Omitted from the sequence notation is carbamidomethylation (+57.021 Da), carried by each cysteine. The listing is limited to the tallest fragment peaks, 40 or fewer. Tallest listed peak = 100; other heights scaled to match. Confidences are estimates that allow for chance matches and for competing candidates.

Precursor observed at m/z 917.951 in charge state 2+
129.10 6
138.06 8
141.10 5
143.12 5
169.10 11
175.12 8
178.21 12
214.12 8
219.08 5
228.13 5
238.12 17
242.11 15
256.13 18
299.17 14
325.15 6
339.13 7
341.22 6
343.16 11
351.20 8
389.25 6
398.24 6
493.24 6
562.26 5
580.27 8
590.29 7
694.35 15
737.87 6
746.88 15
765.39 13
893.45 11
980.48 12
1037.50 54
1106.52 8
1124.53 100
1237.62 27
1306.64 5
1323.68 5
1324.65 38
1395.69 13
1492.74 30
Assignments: -
Best candidate: no peptide assigned
Neutral mass: 1833.887 Da

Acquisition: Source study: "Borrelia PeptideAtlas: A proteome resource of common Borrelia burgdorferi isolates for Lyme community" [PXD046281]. Organism: Borreliella burgdorferi. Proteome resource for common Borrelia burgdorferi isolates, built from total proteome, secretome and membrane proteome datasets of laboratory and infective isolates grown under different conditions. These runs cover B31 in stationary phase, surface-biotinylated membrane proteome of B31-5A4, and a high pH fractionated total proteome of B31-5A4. Experimental condition: run type: fraction series; strain: B31-5A4; extract: total proteome, high pH reversed-phase fractionation; fraction: fraction 12.